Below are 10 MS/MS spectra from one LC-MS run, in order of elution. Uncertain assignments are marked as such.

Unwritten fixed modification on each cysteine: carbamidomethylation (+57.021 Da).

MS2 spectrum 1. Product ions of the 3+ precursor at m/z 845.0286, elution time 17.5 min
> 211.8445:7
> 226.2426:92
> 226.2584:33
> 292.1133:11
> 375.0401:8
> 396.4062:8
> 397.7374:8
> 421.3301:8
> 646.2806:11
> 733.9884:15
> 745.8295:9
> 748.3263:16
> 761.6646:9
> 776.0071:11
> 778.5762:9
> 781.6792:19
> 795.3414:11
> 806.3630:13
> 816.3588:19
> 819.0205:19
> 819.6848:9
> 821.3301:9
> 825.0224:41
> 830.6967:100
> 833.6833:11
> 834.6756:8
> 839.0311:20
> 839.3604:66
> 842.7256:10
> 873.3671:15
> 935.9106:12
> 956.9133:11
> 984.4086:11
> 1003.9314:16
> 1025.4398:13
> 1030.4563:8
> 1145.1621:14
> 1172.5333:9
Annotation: nothing assigned
Candidate: no confident match

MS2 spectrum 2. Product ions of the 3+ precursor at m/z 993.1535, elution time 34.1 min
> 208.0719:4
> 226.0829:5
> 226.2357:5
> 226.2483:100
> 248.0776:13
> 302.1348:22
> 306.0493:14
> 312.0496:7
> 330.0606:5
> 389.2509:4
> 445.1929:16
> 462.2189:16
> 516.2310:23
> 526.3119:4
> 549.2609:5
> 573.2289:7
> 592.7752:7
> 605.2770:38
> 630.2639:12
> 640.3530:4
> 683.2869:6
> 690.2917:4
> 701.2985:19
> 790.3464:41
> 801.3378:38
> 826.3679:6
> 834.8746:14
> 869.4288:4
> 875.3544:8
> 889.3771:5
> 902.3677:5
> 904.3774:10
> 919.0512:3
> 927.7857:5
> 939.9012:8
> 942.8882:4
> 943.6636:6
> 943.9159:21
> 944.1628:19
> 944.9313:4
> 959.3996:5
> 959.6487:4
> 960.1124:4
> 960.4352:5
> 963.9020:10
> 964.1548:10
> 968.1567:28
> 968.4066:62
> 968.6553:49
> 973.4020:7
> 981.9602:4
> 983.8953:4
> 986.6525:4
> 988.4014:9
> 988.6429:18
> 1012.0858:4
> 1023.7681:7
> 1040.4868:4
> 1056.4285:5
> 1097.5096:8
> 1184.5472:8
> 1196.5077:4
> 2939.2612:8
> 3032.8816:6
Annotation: nothing assigned
Candidate: no reliable match

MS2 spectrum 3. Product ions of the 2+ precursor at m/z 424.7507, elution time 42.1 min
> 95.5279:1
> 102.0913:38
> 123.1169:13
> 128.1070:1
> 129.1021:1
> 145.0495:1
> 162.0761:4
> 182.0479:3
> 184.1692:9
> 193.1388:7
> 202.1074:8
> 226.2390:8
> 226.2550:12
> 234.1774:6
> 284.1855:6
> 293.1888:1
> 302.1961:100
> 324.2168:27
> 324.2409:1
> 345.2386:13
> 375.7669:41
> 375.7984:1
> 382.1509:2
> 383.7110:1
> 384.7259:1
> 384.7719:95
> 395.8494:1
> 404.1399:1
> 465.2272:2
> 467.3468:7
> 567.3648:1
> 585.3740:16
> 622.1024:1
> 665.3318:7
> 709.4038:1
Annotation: nothing assigned
Candidate: no peptide assigned

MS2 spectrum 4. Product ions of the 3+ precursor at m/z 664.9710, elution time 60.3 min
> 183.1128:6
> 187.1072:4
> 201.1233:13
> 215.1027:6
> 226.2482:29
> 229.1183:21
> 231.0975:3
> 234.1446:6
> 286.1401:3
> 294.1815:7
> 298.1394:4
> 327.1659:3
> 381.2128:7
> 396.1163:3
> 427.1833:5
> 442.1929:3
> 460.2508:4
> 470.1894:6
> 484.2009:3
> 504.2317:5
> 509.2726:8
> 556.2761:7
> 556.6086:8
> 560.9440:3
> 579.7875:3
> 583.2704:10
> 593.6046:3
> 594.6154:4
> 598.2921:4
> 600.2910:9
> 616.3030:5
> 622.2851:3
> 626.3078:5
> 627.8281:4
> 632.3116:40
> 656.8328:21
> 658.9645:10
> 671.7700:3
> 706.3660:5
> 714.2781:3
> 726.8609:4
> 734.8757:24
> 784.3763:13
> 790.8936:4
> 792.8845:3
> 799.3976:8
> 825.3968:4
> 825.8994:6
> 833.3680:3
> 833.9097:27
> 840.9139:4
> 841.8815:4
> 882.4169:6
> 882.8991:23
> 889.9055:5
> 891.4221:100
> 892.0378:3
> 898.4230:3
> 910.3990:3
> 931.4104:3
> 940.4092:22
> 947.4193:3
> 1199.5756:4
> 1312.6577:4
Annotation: nothing assigned
Candidate: no peptide assigned

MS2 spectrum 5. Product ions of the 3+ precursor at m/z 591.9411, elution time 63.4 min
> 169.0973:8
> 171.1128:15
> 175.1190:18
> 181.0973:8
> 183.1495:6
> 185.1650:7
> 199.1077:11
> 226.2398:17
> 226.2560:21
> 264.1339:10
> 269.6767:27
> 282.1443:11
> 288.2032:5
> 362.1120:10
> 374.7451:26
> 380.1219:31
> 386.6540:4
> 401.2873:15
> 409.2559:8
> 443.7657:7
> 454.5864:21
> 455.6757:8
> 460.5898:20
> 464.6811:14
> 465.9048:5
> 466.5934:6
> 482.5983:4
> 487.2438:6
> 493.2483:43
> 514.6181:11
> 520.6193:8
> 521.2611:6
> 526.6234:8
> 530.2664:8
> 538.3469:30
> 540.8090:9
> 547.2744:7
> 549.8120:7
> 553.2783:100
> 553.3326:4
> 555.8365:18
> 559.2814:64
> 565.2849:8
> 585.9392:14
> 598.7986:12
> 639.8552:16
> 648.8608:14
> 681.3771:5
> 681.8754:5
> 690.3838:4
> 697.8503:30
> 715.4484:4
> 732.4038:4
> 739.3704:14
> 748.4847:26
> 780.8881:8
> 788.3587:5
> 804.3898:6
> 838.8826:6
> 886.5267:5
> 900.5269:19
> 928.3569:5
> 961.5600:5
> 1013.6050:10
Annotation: nothing assigned
Candidate: unknown

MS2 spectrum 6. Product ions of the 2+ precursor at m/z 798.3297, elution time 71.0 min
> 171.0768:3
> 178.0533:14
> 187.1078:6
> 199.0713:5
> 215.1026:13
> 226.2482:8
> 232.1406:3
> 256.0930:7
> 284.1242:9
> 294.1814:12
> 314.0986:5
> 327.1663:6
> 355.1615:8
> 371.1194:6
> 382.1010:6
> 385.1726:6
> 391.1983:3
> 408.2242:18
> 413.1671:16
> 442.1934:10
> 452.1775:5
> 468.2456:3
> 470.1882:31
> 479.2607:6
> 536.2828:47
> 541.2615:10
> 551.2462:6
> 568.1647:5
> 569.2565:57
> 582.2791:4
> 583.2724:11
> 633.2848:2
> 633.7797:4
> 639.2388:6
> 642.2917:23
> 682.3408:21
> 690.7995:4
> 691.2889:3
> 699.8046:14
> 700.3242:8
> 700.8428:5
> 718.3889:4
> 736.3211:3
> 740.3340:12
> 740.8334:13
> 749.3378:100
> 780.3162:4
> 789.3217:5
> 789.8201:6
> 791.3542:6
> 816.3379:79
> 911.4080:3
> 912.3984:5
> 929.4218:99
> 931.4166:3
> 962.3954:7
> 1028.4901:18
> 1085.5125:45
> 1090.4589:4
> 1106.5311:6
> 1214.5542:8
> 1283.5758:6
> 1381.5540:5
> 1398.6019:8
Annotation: nothing assigned
Candidate: no reliable match

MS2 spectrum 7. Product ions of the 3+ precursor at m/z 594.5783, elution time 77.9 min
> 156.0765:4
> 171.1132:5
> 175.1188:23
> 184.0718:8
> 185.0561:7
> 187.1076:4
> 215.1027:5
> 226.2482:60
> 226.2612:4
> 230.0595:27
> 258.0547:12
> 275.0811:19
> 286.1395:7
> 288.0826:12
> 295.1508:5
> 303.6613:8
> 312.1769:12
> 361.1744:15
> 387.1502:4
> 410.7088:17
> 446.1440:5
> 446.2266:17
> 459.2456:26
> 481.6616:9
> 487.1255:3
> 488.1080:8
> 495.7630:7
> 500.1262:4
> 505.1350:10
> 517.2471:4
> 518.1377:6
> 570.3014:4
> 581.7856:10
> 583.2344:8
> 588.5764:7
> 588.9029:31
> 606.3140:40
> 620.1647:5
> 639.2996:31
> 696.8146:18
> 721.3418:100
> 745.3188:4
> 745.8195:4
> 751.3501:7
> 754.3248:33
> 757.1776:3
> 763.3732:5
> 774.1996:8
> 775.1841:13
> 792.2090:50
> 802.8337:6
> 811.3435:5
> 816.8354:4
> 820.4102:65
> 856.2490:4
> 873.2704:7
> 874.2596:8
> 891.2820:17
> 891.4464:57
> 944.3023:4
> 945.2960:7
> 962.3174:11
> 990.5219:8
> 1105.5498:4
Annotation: nothing assigned
Candidate: unassigned

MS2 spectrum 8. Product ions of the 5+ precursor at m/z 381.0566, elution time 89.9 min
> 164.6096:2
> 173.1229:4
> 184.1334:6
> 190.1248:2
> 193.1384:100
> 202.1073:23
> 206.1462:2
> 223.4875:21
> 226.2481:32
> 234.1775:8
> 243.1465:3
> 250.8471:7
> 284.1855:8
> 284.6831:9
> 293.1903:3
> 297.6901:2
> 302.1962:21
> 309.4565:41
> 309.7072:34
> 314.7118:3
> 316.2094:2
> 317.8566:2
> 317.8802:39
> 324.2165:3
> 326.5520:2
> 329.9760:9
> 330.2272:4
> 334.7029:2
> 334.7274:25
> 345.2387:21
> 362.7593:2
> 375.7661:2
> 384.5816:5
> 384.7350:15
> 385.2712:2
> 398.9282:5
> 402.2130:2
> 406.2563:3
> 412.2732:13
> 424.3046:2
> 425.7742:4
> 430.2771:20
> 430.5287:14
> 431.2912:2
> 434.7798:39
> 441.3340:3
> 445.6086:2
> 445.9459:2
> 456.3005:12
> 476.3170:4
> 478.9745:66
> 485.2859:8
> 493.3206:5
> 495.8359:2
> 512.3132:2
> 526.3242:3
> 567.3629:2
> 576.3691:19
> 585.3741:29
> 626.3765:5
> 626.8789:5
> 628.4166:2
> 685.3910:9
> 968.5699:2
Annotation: nothing assigned
Candidate: none found

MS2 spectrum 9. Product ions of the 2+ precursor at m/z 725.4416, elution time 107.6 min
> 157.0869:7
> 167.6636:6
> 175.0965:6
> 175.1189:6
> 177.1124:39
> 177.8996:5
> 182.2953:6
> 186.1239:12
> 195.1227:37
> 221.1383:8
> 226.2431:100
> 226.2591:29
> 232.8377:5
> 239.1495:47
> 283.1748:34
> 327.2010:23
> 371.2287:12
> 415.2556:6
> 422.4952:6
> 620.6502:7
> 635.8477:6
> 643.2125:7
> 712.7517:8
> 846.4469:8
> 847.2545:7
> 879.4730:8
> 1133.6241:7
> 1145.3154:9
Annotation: nothing assigned
Candidate: unassigned

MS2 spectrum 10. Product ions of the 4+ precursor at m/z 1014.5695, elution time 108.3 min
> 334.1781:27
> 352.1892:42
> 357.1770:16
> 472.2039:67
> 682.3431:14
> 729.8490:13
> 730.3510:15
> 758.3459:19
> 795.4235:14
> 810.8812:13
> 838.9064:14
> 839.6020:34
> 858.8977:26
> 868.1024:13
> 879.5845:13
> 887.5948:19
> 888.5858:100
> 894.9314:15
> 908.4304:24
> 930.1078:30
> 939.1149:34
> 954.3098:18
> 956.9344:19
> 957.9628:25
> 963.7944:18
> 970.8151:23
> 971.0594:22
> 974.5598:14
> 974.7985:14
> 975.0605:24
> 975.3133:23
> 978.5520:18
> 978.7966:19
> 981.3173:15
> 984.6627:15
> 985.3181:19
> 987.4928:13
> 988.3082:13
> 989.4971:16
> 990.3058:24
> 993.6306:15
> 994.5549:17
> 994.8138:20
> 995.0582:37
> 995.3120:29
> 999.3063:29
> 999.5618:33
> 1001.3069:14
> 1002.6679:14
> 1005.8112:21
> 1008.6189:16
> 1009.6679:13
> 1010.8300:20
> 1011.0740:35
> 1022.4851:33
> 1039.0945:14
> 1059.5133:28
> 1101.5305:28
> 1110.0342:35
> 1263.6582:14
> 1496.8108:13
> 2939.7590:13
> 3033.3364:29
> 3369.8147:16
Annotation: nothing assigned
Candidate: no confident match

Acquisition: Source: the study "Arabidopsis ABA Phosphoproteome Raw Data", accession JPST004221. The sample analysed here came from Arabidopsis thaliana. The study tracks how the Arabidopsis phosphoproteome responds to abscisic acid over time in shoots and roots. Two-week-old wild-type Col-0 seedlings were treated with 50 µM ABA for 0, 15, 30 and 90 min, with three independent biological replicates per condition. The sample: strain: Col-0; genotype: wild type; material: root; treatment: abscisic acid (ABA); dose: 50 µM; time: 0 min; extract: phosphopeptide enrichment (HAMMOC). Protease used: trypsin. The instrument in this experiment was Q Exactive; ions were fragmented by HCD.